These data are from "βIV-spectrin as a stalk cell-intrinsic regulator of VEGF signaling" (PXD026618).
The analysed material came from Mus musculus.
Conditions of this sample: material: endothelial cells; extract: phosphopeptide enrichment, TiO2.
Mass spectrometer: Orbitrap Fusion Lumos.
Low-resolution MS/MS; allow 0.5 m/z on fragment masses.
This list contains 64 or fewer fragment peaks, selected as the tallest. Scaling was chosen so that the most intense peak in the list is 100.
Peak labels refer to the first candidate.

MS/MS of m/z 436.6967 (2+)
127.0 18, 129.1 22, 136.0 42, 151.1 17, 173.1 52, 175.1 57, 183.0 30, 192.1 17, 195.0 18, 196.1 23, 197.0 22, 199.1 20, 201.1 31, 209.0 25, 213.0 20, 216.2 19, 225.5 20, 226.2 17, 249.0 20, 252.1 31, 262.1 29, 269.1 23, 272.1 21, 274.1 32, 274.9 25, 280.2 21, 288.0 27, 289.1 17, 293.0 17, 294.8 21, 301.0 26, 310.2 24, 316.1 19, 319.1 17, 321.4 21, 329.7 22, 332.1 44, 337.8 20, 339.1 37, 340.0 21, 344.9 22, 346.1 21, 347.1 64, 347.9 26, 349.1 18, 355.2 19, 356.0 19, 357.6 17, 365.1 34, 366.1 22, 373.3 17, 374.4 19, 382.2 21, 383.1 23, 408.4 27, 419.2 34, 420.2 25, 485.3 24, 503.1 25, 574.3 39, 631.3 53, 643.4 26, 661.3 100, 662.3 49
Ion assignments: y_1 +R 175.1 | y_3 +AT 347.1 | b_2 +IS 201.1 | b_3 +A 272.1 | y_5-H3PO4 503.1 | y_5-H3PO4²⁺ 252.1 | y_6-H3PO4 574.3 | y_7-H3PO4 661.3 | b_2-H2O 183.0 | a_2 173.1 | y_7-H3PO4 M+1 662.3
Potential peptides:
1. ISAS[Phospho]SATR - 70%
2. ISASS[Phospho]ATR - 25%
These differ only in where the modification sits.
Source protein: Paxillin (Pxn, Q8VI36)